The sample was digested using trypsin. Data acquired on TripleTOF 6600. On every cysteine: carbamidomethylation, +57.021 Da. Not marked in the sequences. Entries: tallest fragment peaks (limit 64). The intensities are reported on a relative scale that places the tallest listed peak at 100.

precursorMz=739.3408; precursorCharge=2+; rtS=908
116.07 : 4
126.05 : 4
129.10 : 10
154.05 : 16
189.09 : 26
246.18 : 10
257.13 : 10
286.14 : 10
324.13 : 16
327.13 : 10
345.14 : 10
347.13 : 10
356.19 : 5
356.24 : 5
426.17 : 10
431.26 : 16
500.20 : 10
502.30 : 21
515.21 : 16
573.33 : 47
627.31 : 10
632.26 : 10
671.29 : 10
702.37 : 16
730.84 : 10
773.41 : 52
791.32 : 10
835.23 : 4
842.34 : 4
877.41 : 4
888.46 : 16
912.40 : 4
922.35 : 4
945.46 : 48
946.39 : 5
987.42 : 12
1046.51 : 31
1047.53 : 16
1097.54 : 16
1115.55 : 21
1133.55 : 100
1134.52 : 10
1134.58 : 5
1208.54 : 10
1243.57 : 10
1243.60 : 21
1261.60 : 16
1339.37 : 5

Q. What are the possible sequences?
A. SEQSTGDAEAAGQVK
Confidence: secure, 99%

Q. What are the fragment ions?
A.
- a2, 189.09
- y2, 246.18
- b3-18, 327.13
- b3, 345.14
- int(AGQV), 356.19
- y4, 431.26
- y5, 502.30
- b5-18, 515.21
- y6, 573.33
- y7, 702.37
- y8, 773.41
- y9, 888.46
- y10, 945.46
- y11, 1046.51
- y12-18, 1115.55
- y12, 1133.55
- y13-18, 1243.60
- y13, 1261.60

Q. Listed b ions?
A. b3.